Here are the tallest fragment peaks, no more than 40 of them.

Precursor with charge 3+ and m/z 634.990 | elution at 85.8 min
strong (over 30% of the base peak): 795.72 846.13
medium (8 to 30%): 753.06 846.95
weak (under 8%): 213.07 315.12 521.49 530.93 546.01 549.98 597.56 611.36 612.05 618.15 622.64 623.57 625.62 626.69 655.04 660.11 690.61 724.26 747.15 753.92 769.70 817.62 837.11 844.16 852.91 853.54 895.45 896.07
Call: IVGEGEGYERPNEGAVVK - 0.90
Source protein: peptidylprolyl isomerase (KIW84_046116, A0A9D4XQM5) | Neutral mass: 1901.948 Da | Residues whose order the peaks leave open: G5-E6, G7-K18
Explained peaks: 213.07 = b2 | 597.56 = y17 3+ | 660.11 = y12 2+ | 753.06 = y14 2+ | 817.62 = y15 2+ | 846.13 = y16 2+ | 895.45 = y17 2+

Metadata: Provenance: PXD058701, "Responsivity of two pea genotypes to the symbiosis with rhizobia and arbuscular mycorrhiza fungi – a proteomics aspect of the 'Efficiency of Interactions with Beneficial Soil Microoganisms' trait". The sample material stems from Lathyrus oleraceus. The study compares root proteome responses of a highly symbiotically responsive pea genotype (k-8274) and a low-responsive genotype (k-3358) grown in non-sterile soil. Plants were left uninoculated, given mineral nitrogen, inoculated with rhizobia, or co-inoculated with rhizobia and arbuscular mycorrhizal fungi, and roots were harvested after four weeks. This deposit holds only a subset of runs (control and rhizobia plus AMF). The sample: strain: k-3358 (low responsive); material: root; treatment: Rhizobium leguminosarum bv. viciae RCAM 1026 + arbuscular mycorrhizal fungi; time: 4 weeks growth; medium: non-sterile soil. Digested with trypsin. Instrument = LTQ Orbitrap; fragmentation = CID. Expect fragment mass errors of up to 0.5 m/z.